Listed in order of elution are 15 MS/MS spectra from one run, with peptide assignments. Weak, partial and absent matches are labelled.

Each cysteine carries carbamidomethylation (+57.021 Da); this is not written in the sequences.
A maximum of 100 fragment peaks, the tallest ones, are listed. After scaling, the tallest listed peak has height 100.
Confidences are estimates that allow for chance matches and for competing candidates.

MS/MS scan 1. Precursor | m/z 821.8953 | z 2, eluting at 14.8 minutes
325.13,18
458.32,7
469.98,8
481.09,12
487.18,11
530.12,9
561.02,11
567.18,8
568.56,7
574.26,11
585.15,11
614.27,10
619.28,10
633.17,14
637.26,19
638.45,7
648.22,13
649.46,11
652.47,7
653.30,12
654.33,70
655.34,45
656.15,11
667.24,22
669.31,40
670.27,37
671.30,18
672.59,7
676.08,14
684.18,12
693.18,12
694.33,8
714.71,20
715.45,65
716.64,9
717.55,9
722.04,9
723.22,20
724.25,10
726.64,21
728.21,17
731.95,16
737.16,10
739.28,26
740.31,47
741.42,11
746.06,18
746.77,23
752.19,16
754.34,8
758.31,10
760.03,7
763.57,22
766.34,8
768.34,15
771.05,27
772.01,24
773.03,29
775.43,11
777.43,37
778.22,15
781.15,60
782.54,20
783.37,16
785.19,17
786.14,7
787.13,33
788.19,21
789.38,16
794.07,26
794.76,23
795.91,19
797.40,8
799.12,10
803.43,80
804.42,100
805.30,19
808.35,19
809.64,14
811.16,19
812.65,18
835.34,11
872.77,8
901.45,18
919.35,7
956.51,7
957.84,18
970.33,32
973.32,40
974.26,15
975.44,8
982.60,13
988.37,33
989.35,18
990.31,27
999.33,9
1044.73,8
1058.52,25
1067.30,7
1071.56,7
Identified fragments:
y7 654.33
y10 956.51
b5 585.15
b8 901.45
b9 988.37
b5-H2O 567.18
b6-NH3 669.31
b7-NH3 797.40
b9-H2O 970.33
b10-H2O 1067.30
parent-H2O²⁺ 812.65
b9+i 989.35
ID: AEQQQTQSSPPAGANK with an M+1 precursor [35%] or anything else [65%]

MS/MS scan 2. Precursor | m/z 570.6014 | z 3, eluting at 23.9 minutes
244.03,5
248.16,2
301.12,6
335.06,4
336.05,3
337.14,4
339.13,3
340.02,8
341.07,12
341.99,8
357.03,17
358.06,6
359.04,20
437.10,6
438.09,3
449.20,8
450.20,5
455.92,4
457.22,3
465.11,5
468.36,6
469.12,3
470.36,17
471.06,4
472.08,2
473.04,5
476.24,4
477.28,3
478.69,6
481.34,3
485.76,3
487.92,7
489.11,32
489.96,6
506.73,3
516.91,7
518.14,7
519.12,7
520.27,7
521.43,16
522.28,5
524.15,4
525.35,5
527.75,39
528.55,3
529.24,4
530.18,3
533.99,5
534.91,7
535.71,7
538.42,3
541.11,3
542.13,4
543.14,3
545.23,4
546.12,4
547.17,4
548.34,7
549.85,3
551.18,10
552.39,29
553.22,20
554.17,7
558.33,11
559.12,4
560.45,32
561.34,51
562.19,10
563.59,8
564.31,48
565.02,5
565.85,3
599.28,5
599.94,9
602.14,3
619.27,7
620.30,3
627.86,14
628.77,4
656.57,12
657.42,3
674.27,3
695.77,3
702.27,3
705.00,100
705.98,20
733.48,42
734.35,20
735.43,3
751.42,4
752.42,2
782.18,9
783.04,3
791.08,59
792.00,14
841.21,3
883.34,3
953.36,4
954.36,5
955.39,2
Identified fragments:
y8²⁺ 449.20
y11²⁺ 563.59
y13²⁺ 627.86
y14²⁺ 656.57
y15²⁺ 705.00
y15³⁺ 470.36
y16²⁺ 733.48
y17²⁺ 791.08
y17³⁺ 527.75
b3 244.03
b4 301.12
b18²⁺ or y17-H2O²⁺ 782.18
ID: GADGPGGAGGDLATAHQEK with an M+1 precursor [99%]
Molecular formula: C69H109N23O28
Monoisotopic mass: 1707.7812 Da
Backbone bonds with an ion: 7 of 18

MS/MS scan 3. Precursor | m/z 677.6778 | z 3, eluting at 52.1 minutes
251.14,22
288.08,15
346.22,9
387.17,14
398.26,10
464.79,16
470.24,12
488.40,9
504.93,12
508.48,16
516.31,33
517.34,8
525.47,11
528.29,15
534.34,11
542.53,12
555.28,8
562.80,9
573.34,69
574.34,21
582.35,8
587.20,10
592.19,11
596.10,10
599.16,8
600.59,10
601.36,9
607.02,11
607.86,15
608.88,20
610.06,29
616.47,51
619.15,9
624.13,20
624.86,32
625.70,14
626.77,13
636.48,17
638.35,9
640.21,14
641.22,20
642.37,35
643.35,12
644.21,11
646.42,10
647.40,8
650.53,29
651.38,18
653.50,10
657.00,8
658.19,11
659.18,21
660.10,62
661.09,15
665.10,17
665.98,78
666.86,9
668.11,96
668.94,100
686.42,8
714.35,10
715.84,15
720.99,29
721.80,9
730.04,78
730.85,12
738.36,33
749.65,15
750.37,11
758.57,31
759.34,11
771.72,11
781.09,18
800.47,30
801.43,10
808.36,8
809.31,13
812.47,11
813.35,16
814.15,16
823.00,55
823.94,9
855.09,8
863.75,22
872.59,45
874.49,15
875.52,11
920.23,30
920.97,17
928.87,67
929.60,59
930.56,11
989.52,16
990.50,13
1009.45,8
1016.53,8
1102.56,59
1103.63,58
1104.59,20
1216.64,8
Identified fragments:
y3 387.17
y4 516.31
y5 573.34
y6 686.42
y7 800.47
y8 929.60
y9 1016.53
y11²⁺ 610.06
y13²⁺ 715.84
b6 714.35
b8²⁺ 464.79
b9²⁺ 508.48
b10 1102.56
b11²⁺ 616.47
b13²⁺ 730.04
b14²⁺ 758.57
b15²⁺ 823.00
b16²⁺ 872.59
b17²⁺ 928.87
y5-H2O 555.28
y4+i 517.34
y5+i 574.34
y7+i 801.43
y8+i 930.56
ID: CKPNTIVDSSENLGEVLR [99%]
Molecular formula: C84H143N25O31S
Monoisotopic mass: 2030.0103 Da
Backbone bonds with an ion: 13 of 17

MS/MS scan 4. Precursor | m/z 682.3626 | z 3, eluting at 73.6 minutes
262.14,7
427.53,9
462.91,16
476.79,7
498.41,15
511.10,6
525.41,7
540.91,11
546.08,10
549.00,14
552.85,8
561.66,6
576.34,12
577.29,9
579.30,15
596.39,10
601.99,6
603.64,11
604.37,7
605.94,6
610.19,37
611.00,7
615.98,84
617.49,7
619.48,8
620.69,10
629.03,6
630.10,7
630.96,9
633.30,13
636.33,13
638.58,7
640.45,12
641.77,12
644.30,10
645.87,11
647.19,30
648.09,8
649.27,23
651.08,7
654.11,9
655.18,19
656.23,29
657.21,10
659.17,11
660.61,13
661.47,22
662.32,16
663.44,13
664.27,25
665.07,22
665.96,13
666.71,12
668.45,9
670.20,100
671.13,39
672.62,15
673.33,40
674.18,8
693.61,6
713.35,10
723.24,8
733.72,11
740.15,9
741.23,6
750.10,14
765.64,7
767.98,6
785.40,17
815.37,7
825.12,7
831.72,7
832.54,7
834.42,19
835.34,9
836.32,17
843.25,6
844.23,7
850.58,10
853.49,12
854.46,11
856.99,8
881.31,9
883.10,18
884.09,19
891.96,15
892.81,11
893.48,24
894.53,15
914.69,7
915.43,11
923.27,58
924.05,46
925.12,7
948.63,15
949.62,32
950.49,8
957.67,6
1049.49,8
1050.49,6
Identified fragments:
y2 262.14
y7 834.42
y8 948.63
y9 1049.49
y9²⁺ 525.41
y11²⁺ 596.39
y15²⁺ 815.37
y16²⁺ 844.23
b8 853.49
b9²⁺ 462.91
b10²⁺ 498.41
b11²⁺ 549.00
b12²⁺ 605.94
b17²⁺ 891.96
b18²⁺ 949.62
b5-NH3 511.10
b13-H2O²⁺ or y6-NH3 670.20
y7+i 835.34
y9+i 1050.49
ID: QNDGIIVIAATNFPQSLDK with an M+1 precursor [98%]
Molecular formula: C90H146N24O30
Monoisotopic mass: 2043.0637 Da
Backbone bonds with an ion: 9 of 18

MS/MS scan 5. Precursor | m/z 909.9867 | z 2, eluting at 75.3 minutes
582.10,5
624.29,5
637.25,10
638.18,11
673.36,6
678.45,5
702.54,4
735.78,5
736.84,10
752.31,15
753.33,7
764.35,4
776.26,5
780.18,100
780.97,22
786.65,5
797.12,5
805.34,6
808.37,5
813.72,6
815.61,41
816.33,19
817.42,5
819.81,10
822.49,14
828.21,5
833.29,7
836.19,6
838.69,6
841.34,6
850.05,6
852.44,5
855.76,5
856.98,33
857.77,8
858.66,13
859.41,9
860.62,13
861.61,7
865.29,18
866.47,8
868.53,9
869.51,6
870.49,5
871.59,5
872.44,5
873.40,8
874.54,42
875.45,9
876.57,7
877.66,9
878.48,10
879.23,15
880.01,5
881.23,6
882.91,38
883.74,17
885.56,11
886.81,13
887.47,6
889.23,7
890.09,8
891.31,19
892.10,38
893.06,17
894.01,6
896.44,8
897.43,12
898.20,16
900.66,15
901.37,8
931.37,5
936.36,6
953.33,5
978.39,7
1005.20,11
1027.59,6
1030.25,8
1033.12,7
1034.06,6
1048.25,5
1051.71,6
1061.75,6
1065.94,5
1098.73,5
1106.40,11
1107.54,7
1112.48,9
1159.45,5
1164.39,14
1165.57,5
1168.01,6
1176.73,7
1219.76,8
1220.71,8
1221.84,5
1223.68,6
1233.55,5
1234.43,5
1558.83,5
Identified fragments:
y6 752.31
y7 865.29
y9 1106.40
y10 1219.76
y13 1558.83
y13²⁺ 780.18
y14²⁺ 815.61
y15-H2O²⁺ 856.98
b8-H2O 822.49
parent-H2O²⁺ 900.66
y6+i 753.33
y7+i 866.47
y9+i 1107.54
ID: STAPNQLQLIESLEFK with an M+1 precursor [99%]
Molecular formula: C81H132N20O27
Monoisotopic mass: 1816.9571 Da
Backbone bonds with an ion: 6 of 15

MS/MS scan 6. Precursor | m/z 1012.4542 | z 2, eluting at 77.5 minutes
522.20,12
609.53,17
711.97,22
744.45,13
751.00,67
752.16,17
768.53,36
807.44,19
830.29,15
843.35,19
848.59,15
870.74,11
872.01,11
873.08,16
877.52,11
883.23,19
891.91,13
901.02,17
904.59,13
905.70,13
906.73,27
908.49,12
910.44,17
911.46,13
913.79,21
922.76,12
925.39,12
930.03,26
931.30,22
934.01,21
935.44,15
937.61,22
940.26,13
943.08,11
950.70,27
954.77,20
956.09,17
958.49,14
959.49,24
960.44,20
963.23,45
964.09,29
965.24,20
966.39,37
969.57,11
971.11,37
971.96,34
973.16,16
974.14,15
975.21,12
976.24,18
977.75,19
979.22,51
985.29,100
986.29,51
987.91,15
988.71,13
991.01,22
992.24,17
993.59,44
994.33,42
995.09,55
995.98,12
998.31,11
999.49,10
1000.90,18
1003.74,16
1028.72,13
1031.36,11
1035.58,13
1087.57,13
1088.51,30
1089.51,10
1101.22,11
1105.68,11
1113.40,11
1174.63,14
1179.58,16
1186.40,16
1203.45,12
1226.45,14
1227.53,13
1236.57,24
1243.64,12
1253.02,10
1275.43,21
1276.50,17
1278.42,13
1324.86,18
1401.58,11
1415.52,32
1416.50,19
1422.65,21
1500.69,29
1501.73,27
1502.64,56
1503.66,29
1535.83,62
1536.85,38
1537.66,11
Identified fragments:
y9 1031.36
y10 1088.51
y11 1203.45
y13 1415.52
y14 1502.64
b5 522.20
b10 993.59
b12 1179.58
parent-H2O²⁺ 1003.74
y10+i 1089.51
y13+i 1416.50
y14+i 1503.66
ID: GFGFISPDDGGEDLFVHQS [99%]
Molecular formula: C91H126N22O31
Monoisotopic mass: 2022.8959 Da
Backbone bonds with an ion: 6 of 18

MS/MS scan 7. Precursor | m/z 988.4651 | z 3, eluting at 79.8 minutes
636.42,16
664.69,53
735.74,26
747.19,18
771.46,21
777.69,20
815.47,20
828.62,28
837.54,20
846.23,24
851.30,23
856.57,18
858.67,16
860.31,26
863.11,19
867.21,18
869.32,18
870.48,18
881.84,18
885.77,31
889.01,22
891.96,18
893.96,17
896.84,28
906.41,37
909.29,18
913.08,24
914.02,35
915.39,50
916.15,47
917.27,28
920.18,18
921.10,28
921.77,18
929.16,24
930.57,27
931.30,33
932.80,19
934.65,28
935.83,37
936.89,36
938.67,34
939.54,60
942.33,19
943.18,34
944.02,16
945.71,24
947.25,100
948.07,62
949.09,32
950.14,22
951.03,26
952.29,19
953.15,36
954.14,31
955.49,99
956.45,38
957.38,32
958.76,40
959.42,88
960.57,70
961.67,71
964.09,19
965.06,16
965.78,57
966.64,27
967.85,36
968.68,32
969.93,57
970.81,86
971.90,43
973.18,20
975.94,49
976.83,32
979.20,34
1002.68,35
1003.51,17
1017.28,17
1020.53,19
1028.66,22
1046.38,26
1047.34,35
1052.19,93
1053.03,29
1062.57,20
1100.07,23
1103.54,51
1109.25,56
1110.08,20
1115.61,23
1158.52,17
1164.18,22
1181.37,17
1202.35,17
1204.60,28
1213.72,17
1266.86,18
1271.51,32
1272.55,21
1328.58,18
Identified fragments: no assignments
ID: not identified

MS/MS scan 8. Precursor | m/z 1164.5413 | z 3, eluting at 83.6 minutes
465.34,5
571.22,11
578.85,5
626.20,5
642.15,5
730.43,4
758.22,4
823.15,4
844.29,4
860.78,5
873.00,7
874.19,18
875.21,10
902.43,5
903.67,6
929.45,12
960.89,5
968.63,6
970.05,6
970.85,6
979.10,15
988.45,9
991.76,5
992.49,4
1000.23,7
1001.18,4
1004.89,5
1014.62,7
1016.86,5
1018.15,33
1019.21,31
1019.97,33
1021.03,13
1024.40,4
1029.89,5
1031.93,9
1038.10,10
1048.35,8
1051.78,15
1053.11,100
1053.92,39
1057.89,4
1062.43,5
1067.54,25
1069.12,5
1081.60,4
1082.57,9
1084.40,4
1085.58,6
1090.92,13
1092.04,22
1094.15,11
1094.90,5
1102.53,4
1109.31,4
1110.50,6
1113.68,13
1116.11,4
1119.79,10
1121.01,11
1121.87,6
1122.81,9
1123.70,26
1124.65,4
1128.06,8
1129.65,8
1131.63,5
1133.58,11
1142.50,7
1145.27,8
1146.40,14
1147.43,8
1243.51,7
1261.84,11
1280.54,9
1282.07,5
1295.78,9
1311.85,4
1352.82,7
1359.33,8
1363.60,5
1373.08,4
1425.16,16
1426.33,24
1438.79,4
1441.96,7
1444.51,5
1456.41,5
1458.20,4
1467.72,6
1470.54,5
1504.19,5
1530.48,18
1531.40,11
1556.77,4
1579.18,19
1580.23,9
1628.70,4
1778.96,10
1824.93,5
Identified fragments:
y7 929.45
y9²⁺ 571.22
y18²⁺ 1038.10
y20²⁺ 1122.81
y25²⁺ 1425.16
y26³⁺ 988.45
y27²⁺ 1530.48
y28²⁺ 1579.18
y28³⁺ 1053.11
y29³⁺ 1090.92
b8 902.43
ID: YGNPPIFITENGIADVDGDETMPDPLDDWKR with an M+1 precursor [50%] or YGNPPIFITEN(+0.98)GIADVDGDETMPDPLDDWKR [25%] or anything else [25%]

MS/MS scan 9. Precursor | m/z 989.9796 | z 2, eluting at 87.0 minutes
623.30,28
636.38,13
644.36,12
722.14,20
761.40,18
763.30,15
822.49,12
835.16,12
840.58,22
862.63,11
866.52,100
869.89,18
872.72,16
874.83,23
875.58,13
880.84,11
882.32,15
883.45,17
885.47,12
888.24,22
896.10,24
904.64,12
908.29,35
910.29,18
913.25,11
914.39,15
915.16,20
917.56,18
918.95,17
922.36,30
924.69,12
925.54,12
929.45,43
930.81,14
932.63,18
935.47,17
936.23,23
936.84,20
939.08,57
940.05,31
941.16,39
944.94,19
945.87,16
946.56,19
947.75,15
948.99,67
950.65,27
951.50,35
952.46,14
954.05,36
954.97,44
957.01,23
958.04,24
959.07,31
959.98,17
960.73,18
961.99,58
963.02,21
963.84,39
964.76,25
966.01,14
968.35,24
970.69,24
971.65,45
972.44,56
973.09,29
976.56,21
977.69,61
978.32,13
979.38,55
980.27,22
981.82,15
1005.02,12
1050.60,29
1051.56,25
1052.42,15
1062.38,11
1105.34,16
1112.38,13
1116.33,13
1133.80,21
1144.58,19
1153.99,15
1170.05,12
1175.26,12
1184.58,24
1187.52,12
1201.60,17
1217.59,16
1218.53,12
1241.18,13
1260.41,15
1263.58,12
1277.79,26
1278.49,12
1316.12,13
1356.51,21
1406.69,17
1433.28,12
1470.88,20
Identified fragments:
y5 623.30
y8 922.36
y9 979.38
y10 1050.60
y12 1277.79
y13 1406.69
y16²⁺ 866.52
b8 929.45
b11 1144.58
b13 1356.51
y9+i 980.27
y10+i 1051.56
ID: SCPDLENIAGSLVAETFR [99%]
Molecular formula: C84H135N23O30S
Monoisotopic mass: 1977.9466 Da
Backbone bonds with an ion: 8 of 17

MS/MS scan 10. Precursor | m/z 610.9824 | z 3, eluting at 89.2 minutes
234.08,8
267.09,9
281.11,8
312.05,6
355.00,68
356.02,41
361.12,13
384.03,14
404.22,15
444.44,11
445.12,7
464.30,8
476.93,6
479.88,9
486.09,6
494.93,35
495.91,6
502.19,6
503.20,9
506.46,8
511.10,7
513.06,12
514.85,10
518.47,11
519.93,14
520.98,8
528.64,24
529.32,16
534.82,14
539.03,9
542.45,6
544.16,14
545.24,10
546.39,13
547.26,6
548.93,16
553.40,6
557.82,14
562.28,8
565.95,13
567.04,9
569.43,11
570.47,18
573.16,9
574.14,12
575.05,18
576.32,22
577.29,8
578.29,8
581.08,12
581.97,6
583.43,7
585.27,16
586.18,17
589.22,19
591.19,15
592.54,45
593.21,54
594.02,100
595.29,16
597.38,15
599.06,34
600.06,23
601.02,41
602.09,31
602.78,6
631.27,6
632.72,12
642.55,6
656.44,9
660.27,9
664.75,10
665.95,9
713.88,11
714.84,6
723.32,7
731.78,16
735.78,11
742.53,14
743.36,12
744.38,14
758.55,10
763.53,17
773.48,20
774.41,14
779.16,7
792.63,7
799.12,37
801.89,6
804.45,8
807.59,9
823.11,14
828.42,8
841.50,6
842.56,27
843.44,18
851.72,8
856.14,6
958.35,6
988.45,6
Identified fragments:
y2 234.08
y4 404.22
y5 503.20
y6 631.27
y7 744.38
y9 988.45
y9²⁺ 494.93
y11²⁺ 601.02
b4 502.19
b12²⁺ 713.88
b13²⁺ 742.53
b14²⁺ 799.12
y10²⁺ or b9²⁺ 544.16
y12²⁺ or b11²⁺ 664.75
b15²⁺ or b7 842.56
ID: GEWEQLVDELQVGLSK with an M+1 precursor [99%]
Molecular formula: C81H128N20O28
Monoisotopic mass: 1828.9207 Da
Backbone bonds with an ion: 9 of 15

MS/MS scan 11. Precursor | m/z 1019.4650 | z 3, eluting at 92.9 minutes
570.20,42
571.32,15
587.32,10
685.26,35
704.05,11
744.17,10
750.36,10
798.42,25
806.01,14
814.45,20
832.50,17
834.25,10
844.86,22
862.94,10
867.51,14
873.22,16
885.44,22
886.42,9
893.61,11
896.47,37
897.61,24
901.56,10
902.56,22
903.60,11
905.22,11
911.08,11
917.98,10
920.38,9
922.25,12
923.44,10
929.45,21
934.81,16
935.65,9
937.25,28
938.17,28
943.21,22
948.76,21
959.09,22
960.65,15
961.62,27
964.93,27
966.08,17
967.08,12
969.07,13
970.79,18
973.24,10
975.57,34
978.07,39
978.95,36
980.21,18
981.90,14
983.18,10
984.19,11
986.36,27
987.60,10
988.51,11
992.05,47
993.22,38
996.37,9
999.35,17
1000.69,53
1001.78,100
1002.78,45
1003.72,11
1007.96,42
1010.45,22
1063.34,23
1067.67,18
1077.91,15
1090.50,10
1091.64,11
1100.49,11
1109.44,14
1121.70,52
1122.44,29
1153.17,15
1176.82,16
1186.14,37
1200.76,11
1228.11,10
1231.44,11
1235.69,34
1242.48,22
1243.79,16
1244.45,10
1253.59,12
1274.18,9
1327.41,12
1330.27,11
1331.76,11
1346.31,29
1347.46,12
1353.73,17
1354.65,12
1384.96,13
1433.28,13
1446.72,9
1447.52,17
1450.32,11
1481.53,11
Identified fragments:
y5 570.20
y7 798.42
y8 885.44
y9 1000.69
y15²⁺ 862.94
y21²⁺ 1186.14
b6 685.26
b8 929.45
b13 1446.72
b16-H2O²⁺ 896.47
y22²⁺ or b11-H2O 1242.48
y5+i 571.32
y8+i 886.42
ID: CLGLQLPFSDEADFSEM(+15.99)VDSPMPQGLR with an M+1 precursor [85%] or anything else [15%]
Molecular formula: C131H203N33O45S3
Monoisotopic mass: 3054.3773 Da
Backbone bonds with an ion: 8 of 26

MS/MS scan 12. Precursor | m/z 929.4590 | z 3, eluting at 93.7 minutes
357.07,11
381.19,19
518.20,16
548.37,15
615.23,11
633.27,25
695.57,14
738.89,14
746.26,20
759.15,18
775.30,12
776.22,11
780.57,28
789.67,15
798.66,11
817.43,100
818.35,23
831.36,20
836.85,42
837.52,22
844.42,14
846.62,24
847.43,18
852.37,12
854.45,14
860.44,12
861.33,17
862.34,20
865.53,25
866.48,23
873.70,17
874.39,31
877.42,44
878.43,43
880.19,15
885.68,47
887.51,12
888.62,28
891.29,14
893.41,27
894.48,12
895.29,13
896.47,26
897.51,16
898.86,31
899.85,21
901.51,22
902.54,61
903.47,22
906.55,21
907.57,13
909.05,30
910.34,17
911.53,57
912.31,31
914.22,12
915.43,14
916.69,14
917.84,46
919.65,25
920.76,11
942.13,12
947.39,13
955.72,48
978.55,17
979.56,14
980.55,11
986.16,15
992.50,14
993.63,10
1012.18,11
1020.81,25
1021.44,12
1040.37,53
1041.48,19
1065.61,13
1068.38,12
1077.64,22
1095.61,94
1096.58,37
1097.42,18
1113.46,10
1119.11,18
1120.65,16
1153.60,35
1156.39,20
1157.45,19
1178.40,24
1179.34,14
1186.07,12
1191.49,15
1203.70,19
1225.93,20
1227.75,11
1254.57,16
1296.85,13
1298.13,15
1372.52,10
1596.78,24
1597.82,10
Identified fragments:
y5 518.20
y6 633.27
y7 746.26
y8 877.42
y9 1040.37
y10 1153.60
y21²⁺ 1203.70
b4 381.19
b9 906.55
b13 1372.52
b15²⁺ 817.43
b16²⁺ 874.39
b17²⁺ 955.72
b19²⁺ 1077.64
y6-H2O 615.23
b8-H2O 775.30
b9+i 907.57
y9+i 1041.48
ID: PAVLPSNNLSYSENFLYMLDSLGNK [90%]
Molecular formula: C125H192N30O40S
Monoisotopic mass: 2785.3633 Da
Backbone bonds with an ion: 9 of 24

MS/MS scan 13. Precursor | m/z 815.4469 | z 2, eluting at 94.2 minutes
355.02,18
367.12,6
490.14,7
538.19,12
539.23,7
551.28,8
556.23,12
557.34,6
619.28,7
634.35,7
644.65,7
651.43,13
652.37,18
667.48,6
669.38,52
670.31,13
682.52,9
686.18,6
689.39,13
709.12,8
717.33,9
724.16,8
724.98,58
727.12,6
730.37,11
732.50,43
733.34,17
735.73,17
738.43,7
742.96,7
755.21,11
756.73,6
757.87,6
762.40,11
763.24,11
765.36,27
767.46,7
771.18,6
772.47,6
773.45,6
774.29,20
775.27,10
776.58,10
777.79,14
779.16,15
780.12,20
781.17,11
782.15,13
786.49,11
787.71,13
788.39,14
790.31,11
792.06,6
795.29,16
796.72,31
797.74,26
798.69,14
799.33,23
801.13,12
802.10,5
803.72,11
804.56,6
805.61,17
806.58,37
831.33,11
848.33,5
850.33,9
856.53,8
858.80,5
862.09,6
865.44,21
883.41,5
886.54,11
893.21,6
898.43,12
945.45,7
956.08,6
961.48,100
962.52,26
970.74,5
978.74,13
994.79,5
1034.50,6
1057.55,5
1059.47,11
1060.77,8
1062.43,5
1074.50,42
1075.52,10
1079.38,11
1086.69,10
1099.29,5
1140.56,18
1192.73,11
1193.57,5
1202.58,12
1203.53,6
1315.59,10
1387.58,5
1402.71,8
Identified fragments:
y3 367.12
y5 551.28
y7 765.36
y9 961.48
y10 1074.50
y12 1202.58
y13 1315.59
b6 556.23
b7 669.38
b9 865.44
b12 1192.73
y10-NH3 1057.55
b6-H2O 538.19
b7-H2O 651.43
b7-NH3 652.37
a8 738.43
parent-H2O²⁺ 806.58
b7+i 670.31
y10+i 1075.52
b12+i 1193.57
y12+i 1203.53
ID: NSILGALPVDVIANAY [99%]
Molecular formula: C74H120N18O23
Monoisotopic mass: 1628.8774 Da
Backbone bonds with an ion: 8 of 15

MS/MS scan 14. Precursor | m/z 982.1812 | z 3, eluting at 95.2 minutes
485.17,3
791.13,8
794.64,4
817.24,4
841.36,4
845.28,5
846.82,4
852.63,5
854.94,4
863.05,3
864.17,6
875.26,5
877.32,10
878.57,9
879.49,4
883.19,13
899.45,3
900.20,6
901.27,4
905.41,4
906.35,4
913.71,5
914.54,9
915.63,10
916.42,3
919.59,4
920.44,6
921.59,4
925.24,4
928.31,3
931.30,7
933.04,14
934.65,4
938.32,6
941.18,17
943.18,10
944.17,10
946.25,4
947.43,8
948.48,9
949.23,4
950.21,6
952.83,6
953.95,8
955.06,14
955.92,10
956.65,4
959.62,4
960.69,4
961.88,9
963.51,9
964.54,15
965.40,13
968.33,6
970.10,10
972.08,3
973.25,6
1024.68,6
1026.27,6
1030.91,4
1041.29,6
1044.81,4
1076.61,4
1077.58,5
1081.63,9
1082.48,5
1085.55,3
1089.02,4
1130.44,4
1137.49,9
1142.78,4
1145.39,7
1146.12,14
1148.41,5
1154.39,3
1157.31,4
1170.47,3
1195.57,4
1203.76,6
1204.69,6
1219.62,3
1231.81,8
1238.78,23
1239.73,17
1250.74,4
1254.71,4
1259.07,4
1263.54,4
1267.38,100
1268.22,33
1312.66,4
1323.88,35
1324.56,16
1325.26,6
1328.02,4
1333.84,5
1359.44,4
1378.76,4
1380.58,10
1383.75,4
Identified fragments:
y18²⁺ 1081.63
y20²⁺ 1238.78
y21²⁺ 1267.38
y22²⁺ 1323.88
y22³⁺ 883.19
y23²⁺ 1380.58
ID: SPIIGWQNIELISDRPLETMLNEFK with an M+1 precursor [98%]
Molecular formula: C133H211N33O40S
Monoisotopic mass: 2942.5212 Da
Backbone bonds with an ion: 5 of 24

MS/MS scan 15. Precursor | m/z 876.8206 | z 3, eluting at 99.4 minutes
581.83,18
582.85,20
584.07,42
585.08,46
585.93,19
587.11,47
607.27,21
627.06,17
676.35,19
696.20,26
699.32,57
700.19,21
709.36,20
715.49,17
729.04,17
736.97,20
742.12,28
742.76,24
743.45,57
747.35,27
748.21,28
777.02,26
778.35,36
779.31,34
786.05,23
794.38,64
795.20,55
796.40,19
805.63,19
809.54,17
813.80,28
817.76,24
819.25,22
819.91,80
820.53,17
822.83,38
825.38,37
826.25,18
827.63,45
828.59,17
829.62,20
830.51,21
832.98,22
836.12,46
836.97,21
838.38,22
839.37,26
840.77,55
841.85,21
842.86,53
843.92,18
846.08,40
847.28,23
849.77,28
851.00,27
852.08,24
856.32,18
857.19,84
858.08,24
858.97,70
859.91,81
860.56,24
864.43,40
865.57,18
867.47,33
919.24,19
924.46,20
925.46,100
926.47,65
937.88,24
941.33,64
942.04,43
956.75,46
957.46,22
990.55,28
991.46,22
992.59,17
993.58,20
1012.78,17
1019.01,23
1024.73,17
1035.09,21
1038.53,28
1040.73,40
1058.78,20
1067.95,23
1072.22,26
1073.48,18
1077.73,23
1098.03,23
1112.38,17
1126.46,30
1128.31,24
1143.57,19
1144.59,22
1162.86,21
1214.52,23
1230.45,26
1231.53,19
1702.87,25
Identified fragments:
y5 587.11
y7 715.49
y9 925.46
y13²⁺ 699.32
y14²⁺ 742.76
y16²⁺ 836.12
y18²⁺ 941.33
y20²⁺ 1040.73
b6 676.35
b7 747.35
b9 957.46
b11 1143.57
b15²⁺ 778.35
b16 1702.87
b21²⁺ 1077.73
b23²⁺ 1162.86
y9+i 926.47
ID: AYVTLQAPLSVSPDIFPIGAILGER with an M+1 precursor [90%]
Molecular formula: C122H195N29O35
Monoisotopic mass: 2626.4370 Da
Backbone bonds with an ion: 12 of 24

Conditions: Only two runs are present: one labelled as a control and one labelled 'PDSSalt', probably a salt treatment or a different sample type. enzyme=trypsin. Fragmentation used: CID. The fragment scans are low resolution (about ±0.5 m/z).